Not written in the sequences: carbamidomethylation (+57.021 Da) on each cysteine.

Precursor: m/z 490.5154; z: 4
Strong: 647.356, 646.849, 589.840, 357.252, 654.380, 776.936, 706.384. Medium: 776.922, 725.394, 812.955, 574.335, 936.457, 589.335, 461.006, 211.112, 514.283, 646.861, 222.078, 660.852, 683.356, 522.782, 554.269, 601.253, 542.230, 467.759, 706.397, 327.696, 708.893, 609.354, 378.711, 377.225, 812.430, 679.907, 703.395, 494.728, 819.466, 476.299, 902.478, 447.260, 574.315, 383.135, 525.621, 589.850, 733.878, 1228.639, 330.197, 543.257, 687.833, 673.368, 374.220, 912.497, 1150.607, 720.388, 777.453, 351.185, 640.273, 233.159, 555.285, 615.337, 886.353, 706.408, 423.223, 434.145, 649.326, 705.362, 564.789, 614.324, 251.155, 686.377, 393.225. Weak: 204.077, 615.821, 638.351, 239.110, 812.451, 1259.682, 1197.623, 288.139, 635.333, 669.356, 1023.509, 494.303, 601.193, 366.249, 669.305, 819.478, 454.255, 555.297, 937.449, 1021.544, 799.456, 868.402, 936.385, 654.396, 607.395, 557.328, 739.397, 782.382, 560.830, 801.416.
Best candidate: THPAFIN[+0.9840]GDRIELHPLK (prob. 0.99)
Mods: deamidation on N7
Chemical formula: C89H139N25O25
Calculated mass: 1958.0374 Da
Explained intensity: 26%
Cleavages seen: 10 of 16
Observed mass: 1958.032 Da
Stretches of unproven order: T1-H2, D9-E12, P15-K17
Identified fragments: 647.356 y11^2 isotope, 646.849 y11^2, 357.252 y3, 776.922 y13^2, 589.335 y10^2, 554.269 b5, 703.395 y12^2, 476.299 y4-H2O, 574.315 y15^3, 374.220 y9^3, 393.225 y10^3, 638.351 y11-NH3^2, 239.110 b2, 812.451 y14^2, 494.303 y4, 607.395 y5, 782.382 b7, 560.830 y9^2

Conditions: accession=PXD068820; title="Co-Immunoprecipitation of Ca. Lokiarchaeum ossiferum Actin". The sample derives from Candidatus Lokiarchaeum ossiferum. Conditions of this sample: material: formaldehyde-crosslinked cell lysate; treatment: anti-Lokiactin antibody pull-down; extract: immunoprecipitation, on-bead digest. Digestion protease: trypsin. The experiment used timsTOF HT as its mass spectrometer.